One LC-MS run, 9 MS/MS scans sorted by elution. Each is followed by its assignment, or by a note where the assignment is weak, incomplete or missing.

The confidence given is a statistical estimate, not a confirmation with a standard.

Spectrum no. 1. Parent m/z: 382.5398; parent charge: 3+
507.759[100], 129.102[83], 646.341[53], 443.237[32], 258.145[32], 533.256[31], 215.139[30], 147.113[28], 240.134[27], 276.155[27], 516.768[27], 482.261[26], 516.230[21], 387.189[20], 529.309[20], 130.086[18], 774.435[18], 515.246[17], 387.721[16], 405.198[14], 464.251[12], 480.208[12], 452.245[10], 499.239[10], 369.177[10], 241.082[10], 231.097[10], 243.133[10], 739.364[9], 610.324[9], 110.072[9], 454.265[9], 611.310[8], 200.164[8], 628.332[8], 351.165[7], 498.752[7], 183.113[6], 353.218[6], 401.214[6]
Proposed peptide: IEEKIQEEK
P(correct): 0.99
Modifications: none
Backbone bonds with an ion: 8 of 8
Residues whose order the peaks leave open: none
What each peak is:
507.759[100] y8-H2O++, 129.102[83] y1-H2O, 646.341[53] y5, 443.237[32] y7-H2O++, 258.145[32] y2-H2O, 533.256[31] y4, 215.139[30] a2, 147.113[28] y1, 240.134[27] n/a, 276.155[27] y2, 516.768[27] y8++, 482.261[26] b4-H2O, 516.230[21] y4-NH3, 387.189[20] y3-H2O, 529.309[20] n/a, 130.086[18] y1-NH3, 774.435[18] y6, 515.246[17] y4-H2O, 387.721[16] y6++, 405.198[14] y3, 464.251[12] n/a, 480.208[12] n/a, 452.245[10] y7++, 499.239[10] n/a, 369.177[10] n/a, 241.082[10] n/a, 231.097[10] n/a, 243.133[10] b2, 739.364[9] n/a, 610.324[9] n/a, 110.072[9] n/a, 454.265[9] n/a, 611.310[8] n/a, 200.164[8] n/a, 628.332[8] y5-H2O, 351.165[7] n/a, 498.752[7] n/a, 183.113[6] n/a, 353.218[6] n/a, 401.214[6] n/a

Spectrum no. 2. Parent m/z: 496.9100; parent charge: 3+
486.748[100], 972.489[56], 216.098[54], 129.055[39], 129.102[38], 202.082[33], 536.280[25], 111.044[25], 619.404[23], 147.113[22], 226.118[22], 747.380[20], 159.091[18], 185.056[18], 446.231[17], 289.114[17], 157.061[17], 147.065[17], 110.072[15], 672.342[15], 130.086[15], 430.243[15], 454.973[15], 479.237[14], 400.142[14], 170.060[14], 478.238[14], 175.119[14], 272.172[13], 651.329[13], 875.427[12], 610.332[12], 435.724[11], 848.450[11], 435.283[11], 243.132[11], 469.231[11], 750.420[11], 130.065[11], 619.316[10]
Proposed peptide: SNSQ(+0.98)VPQQSHFTK
P(correct): 0.70
Next best: SNSQVPQQSHFTK picked at isotope +1, probability 0.30
What each peak is for the leading candidate:
486.748[100] y8++, 972.489[56] y8, 216.098[54] internal-QS, 129.055[39] n/a, 129.102[38] y1-H2O, 202.082[33] b2, 536.280[25] y9++, 111.044[25] n/a, 619.404[23] n/a, 147.113[22] y1, 226.118[22] internal-PQ, 747.380[20] y6, 159.091[18] n/a, 185.056[18] b2-NH3, 446.231[17] n/a, 289.114[17] b3, 157.061[17] n/a, 147.065[17] n/a, 110.072[15] Imm-H, 672.342[15] n/a, 130.086[15] y1-NH3, 430.243[15] n/a, 454.973[15] n/a, 479.237[14] n/a, 400.142[14] b4-H2O, 170.060[14] n/a, 478.238[14] y8-NH3++, 175.119[14] n/a, 272.172[13] n/a, 651.329[13] n/a, 875.427[12] n/a, 610.332[12] n/a, 435.724[11] n/a, 848.450[11] n/a, 435.283[11] n/a, 243.132[11] n/a, 469.231[11] n/a, 750.420[11] n/a, 130.065[11] n/a, 619.316[10] y5

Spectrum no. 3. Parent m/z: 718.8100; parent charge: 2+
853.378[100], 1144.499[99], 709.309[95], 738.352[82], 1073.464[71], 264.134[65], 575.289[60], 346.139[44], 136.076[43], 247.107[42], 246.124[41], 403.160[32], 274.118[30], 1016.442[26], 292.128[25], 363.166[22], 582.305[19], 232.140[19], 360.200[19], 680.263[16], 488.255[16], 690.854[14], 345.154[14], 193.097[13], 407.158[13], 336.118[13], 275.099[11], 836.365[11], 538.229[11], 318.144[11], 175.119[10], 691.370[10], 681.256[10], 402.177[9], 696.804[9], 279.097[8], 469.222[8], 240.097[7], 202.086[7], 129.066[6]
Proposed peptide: QYAGYDYSQQGR picked at isotope +1
P(correct): 0.90
Modifications: none
Backbone bonds with an ion: 10 of 11
Residues whose order the peaks leave open: Q1-Y2
What each peak is:
853.378[100] y7, 1144.499[99] y10, 709.309[95] p-H2O++, 738.352[82] y6, 1073.464[71] y9, 264.134[65] a2, 575.289[60] y5, 346.139[44] b3-NH3, 136.076[43] Imm-Y, 247.107[42] n/a, 246.124[41] n/a, 403.160[32] b4-NH3, 274.118[30] b2-H2O, 1016.442[26] y8, 292.128[25] b2, 363.166[22] b3, 582.305[19] n/a, 232.140[19] y2, 360.200[19] y3, 680.263[16] b6-H2O, 488.255[16] y4, 690.854[14] n/a, 345.154[14] b3-H2O, 193.097[13] n/a, 407.158[13] internal-AGYD, 336.118[13] internal-GYD, 275.099[11] n/a, 836.365[11] n/a, 538.229[11] n/a, 318.144[11] n/a, 175.119[10] y1, 691.370[10] n/a, 681.256[10] b6-NH3, 402.177[9] b4-H2O, 696.804[9] n/a, 279.097[8] internal-YD, 469.222[8] n/a, 240.097[7] n/a, 202.086[7] n/a, 129.066[6] internal-AG

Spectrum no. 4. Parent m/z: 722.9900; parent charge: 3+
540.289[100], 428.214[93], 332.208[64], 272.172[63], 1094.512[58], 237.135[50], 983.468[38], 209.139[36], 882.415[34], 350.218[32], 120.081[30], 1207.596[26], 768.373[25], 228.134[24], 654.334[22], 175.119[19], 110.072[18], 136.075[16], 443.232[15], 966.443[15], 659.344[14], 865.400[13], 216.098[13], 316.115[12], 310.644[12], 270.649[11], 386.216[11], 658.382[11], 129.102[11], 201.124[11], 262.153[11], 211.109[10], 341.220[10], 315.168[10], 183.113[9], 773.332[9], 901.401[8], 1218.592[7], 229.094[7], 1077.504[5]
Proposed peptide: LNSQDSYNNFTNNNPGNPR picked at isotope +1
P(correct): 0.50
Next best: LNSQDSYN(+0.98)NFTNNNPGNPR, probability 0.20; LNSQDSYNN(+0.98)FTNNNPGNPR, probability 0.10; LNSQ(+0.98)DSYNNFTNNNPGNPR, probability 0.10
What each peak is for the leading candidate:
540.289[100] y5, 428.214[93] n/a, 332.208[64] n/a, 272.172[63] y2, 1094.512[58] n/a, 237.135[50] n/a, 983.468[38] y9, 209.139[36] n/a, 882.415[34] y8, 350.218[32] n/a, 120.081[30] Imm-F, 1207.596[26] n/a, 768.373[25] y7, 228.134[24] b2, 654.334[22] y6, 175.119[19] y1, 110.072[18] n/a, 136.075[16] Imm-Y, 443.232[15] b4, 966.443[15] y9-NH3, 659.344[14] n/a, 865.400[13] y8-NH3, 216.098[13] internal-SQ, 316.115[12] n/a, 310.644[12] n/a, 270.649[11] y5++, 386.216[11] y3, 658.382[11] n/a, 129.102[11] n/a, 201.124[11] n/a, 262.153[11] n/a, 211.109[10] b2-NH3, 341.220[10] n/a, 315.168[10] b3, 183.113[9] n/a, 773.332[9] n/a, 901.401[8] n/a, 1218.592[7] n/a, 229.094[7] internal-NN, 1077.504[5] n/a

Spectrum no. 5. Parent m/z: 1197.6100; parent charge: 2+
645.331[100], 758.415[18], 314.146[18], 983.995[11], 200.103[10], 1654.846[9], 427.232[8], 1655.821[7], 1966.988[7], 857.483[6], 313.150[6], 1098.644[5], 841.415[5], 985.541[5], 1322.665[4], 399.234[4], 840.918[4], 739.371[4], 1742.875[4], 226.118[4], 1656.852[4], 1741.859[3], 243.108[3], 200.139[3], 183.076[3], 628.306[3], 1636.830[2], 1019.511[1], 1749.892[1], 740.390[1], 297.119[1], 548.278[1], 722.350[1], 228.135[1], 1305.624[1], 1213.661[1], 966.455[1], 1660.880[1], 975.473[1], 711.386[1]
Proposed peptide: AQNLPQSPENTDLQVIPGSQTR picked at isotope +1
P(correct): 0.90
Modifications: none
Backbone bonds with an ion: 11 of 21
Residues whose order the peaks leave open: A1-Q2, P5-Q6, P8-T11, D12-L13, G18-R22
What each peak is:
645.331[100] y6, 758.415[18] y7, 314.146[18] b3, 983.995[11] y18++, 200.103[10] b2, 1654.846[9] y15, 427.232[8] b4, 1655.821[7] n/a, 1966.988[7] y18, 857.483[6] y8, 313.150[6] internal-PQS, 1098.644[5] n/a, 841.415[5] n/a, 985.541[5] y9, 1322.665[4] n/a, 399.234[4] a4, 840.918[4] n/a, 739.371[4] b7, 1742.875[4] y16 isotope, 226.118[4] internal-PQ, 1656.852[4] n/a, 1741.859[3] y16, 243.108[3] internal-QN, 200.139[3] internal-NL-CO, 183.076[3] b2-NH3, 628.306[3] y6-NH3, 1636.830[2] y15-H2O, 1019.511[1] n/a, 1749.892[1] n/a, 740.390[1] n/a, 297.119[1] b3-NH3, 548.278[1] y5, 722.350[1] b7-NH3, 228.135[1] internal-NL, 1305.624[1] n/a, 1213.661[1] y11, 966.455[1] n/a, 1660.880[1] n/a, 975.473[1] y18-NH3++, 711.386[1] n/a

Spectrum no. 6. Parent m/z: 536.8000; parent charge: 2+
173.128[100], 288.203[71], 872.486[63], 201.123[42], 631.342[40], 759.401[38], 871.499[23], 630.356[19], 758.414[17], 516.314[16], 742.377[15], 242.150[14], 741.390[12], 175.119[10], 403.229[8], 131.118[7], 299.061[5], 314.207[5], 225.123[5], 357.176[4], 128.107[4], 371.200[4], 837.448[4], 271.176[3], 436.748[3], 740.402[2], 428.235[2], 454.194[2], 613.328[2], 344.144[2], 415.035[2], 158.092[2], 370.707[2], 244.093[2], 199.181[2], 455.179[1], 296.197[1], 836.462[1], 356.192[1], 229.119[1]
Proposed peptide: SILQN(+0.98)LDLR
P(correct): 0.65
Next best: SILQ(+0.98)NLDLR, probability 0.20
What each peak is for the leading candidate:
173.128[100] a2, 288.203[71] y2, 872.486[63] y7, 201.123[42] b2, 631.342[40] y5, 759.401[38] y6, 871.499[23] n/a, 630.356[19] n/a, 758.414[17] n/a, 516.314[16] y4, 742.377[15] y6-NH3, 242.150[14] internal-LQ, 741.390[12] y6-H2O, 175.119[10] y1, 403.229[8] y3, 131.118[7] n/a, 299.061[5] n/a, 314.207[5] b3, 225.123[5] n/a, 357.176[4] internal-LQN(+0.98), 128.107[4] n/a, 371.200[4] y6-H2O++, 837.448[4] n/a, 271.176[3] y2-NH3, 436.748[3] y7++, 740.402[2] n/a, 428.235[2] y7-NH3++, 454.194[2] n/a, 613.328[2] y5-H2O, 344.144[2] internal-N(+0.98)LD, 415.035[2] n/a, 158.092[2] y1-NH3, 370.707[2] n/a, 244.093[2] internal-QN(+0.98), 199.181[2] n/a, 455.179[1] n/a, 296.197[1] b3-H2O, 836.462[1] n/a, 356.192[1] n/a, 229.119[1] internal-N(+0.98)L

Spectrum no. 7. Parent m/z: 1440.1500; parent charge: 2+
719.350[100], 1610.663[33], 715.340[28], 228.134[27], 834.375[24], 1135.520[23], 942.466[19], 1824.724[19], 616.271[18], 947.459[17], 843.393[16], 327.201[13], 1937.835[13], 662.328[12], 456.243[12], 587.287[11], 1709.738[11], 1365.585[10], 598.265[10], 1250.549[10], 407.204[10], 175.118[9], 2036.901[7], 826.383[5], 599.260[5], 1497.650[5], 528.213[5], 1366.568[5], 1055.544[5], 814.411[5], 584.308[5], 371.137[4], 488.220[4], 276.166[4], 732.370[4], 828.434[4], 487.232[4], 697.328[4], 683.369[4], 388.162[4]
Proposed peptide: VQVEMGAQVLDVNMDDGMLDGPSAMTR
P(correct): 0.99
Modifications: none
Backbone bonds with an ion: 20 of 26
Residues whose order the peaks leave open: V1-Q2, G6-A7, N13-M14, G17-M18, P22-A24
What each peak is:
719.350[100] y7, 1610.663[33] y15, 715.340[28] b7, 228.134[27] b2, 834.375[24] y8, 1135.520[23] y11, 942.466[19] b9, 1824.724[19] y17, 616.271[18] n/a, 947.459[17] y9, 843.393[16] b8, 327.201[13] b3, 1937.835[13] y18, 662.328[12] y6, 456.243[12] b4, 587.287[11] b5, 1709.738[11] y16, 1365.585[10] y13, 598.265[10] n/a, 1250.549[10] y12, 407.204[10] y3, 175.118[9] y1, 2036.901[7] y19, 826.383[5] b8-NH3, 599.260[5] n/a, 1497.650[5] n/a, 528.213[5] n/a, 1366.568[5] n/a, 1055.544[5] b10, 814.411[5] n/a, 584.308[5] n/a, 371.137[4] n/a, 488.220[4] n/a, 276.166[4] y2, 732.370[4] n/a, 828.434[4] n/a, 487.232[4] n/a, 697.328[4] b7-H2O, 683.369[4] n/a, 388.162[4] internal-MGAQ

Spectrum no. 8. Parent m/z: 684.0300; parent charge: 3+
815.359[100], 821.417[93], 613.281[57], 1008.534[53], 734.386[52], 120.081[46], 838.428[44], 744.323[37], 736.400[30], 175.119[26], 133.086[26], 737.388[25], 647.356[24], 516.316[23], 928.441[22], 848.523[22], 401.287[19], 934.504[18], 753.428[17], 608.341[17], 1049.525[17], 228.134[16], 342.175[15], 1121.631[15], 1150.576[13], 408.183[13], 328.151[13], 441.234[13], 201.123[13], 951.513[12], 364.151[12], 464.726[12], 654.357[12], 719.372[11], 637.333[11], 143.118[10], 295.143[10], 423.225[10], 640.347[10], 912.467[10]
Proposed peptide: LNNLQAVFTDLSSMDLIR
P(correct): 0.99
Modifications: none
Backbone bonds with an ion: 13 of 17
Residues whose order the peaks leave open: L1-N2, L4-A6
What each peak is:
815.359[100] n/a, 821.417[93] y7, 613.281[57] n/a, 1008.534[53] n/a, 734.386[52] y6, 120.081[46] Imm-F, 838.428[44] n/a, 744.323[37] n/a, 736.400[30] b7-NH3, 175.119[26] y1, 133.086[26] n/a, 737.388[25] n/a, 647.356[24] y5, 516.316[23] y4, 928.441[22] n/a, 848.523[22] n/a, 401.287[19] y3, 934.504[18] y8, 753.428[17] b7, 608.341[17] n/a, 1049.525[17] y9, 228.134[16] b2, 342.175[15] b3, 1121.631[15] n/a, 1150.576[13] y10, 408.183[13] n/a, 328.151[13] n/a, 441.234[13] n/a, 201.123[13] internal-LS, 951.513[12] n/a, 364.151[12] internal-FTD, 464.726[12] n/a, 654.357[12] b6, 719.372[11] n/a, 637.333[11] b6-NH3, 143.118[10] n/a, 295.143[10] n/a, 423.225[10] n/a, 640.347[10] n/a, 912.467[10] n/a

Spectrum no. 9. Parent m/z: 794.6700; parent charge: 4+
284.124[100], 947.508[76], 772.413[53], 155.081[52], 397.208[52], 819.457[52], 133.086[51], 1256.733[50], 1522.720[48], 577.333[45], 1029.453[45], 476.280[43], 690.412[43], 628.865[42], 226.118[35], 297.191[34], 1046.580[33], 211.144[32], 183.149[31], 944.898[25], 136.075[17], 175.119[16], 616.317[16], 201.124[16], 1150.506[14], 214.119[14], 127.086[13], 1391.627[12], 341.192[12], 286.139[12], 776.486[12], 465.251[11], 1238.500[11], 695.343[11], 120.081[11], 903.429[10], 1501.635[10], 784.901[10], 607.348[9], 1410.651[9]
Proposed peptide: EATVEDLGQHETVIPGELPLVQELTSTLR picked at isotope +1
P(correct): 0.90
Modifications: none
Backbone bonds with an ion: 10 of 28
Residues whose order the peaks leave open: E1-I14, P15-E17, P19-L20, S26-L28
What each peak is:
284.124[100] b3-H2O, 947.508[76] y8, 772.413[53] n/a, 155.081[52] internal-PG, 397.208[52] internal-IPGE, 819.457[52] y7, 133.086[51] n/a, 1256.733[50] y11, 1522.720[48] b14, 577.333[45] y5, 1029.453[45] n/a, 476.280[43] y4, 690.412[43] y6, 628.865[42] y11++, 226.118[35] n/a, 297.191[34] n/a, 1046.580[33] y9, 211.144[32] internal-IP, 183.149[31] internal-IP-CO, 944.898[25] n/a, 136.075[17] n/a, 175.119[16] y1, 616.317[16] n/a, 201.124[16] internal-TV, 1150.506[14] n/a, 214.119[14] n/a, 127.086[13] internal-PG-CO, 1391.627[12] b13-H2O, 341.192[12] n/a, 286.139[12] internal-DLG, 776.486[12] n/a, 465.251[11] y8-H2O++, 1238.500[11] n/a, 695.343[11] n/a, 120.081[11] n/a, 903.429[10] b17++, 1501.635[10] n/a, 784.901[10] n/a, 607.348[9] n/a, 1410.651[9] n/a

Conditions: Species of origin: Homo sapiens. Enzyme used for proteolysis: trypsin. These are HCD spectra.